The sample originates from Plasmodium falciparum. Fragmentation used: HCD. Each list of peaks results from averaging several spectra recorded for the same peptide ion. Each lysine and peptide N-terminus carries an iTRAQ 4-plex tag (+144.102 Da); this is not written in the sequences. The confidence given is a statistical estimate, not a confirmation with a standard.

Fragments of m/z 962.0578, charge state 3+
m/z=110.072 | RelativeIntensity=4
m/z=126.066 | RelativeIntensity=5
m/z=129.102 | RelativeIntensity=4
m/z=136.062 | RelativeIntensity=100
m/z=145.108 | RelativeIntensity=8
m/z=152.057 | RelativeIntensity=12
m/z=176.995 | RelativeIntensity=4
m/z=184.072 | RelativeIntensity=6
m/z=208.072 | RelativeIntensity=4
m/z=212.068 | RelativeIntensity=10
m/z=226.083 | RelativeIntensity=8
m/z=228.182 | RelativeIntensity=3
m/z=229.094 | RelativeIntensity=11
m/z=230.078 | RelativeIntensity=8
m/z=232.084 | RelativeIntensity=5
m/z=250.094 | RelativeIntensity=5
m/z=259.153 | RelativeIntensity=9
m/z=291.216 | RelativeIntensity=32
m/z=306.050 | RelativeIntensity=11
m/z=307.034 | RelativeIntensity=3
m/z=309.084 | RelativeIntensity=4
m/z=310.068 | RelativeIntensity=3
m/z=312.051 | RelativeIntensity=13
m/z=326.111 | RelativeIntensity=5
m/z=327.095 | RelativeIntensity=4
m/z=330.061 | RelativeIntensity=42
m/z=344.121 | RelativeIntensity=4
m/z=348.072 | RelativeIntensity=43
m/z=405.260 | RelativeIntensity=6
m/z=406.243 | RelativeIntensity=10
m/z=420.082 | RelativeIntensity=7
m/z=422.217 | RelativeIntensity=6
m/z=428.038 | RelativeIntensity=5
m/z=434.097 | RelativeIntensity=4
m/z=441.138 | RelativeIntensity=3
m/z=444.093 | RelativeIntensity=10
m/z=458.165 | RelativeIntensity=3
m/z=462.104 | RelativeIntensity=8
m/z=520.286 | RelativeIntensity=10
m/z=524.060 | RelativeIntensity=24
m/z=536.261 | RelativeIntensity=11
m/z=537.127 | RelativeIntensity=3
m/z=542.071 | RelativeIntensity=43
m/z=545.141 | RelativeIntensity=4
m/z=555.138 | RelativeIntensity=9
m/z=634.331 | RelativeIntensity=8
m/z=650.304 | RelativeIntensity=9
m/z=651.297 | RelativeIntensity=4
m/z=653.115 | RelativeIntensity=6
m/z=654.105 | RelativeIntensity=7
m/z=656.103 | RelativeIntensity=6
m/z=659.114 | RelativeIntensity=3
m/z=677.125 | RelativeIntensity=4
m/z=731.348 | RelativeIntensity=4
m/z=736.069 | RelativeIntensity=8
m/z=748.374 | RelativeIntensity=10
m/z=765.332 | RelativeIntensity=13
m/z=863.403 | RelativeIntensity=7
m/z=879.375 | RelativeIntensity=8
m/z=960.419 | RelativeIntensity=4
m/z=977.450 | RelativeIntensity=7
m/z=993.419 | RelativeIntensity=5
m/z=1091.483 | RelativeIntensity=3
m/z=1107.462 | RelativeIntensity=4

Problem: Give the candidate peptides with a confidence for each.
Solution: NYNNDNNNDNNDNNNNDNNNDK
Est. probability: 0.99
Alternative assignments: none in contention

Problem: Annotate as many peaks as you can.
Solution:
291.216	y(1)
406.243	y(2)
520.286	y(3)
634.331	y(4)
748.374	y(5)
863.403	y(6)
977.450	y(7)
1091.483	y(8)
259.153	b(1)
422.217	b(2)
536.261	b(3)
650.304	b(4)
765.332	b(5)
879.375	b(6)
993.419	b(7)
1107.462	b(8)
731.348	y(5)-NH3
960.419	y(7)-NH3
344.121	int. NND
458.165	int. NNDN
145.108	intact tag
651.297	b(4) isotope

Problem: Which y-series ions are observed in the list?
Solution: y1, y2, y3, y4, y5, y6, y7 and y8.

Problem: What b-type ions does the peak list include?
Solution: b1, b2, b3, b4, b5, b6, b7 and b8.

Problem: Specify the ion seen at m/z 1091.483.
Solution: The peak at m/z 1091.483 is assigned to y(8), which represents the last 8 residues (NNDNNNDK), charge 1+.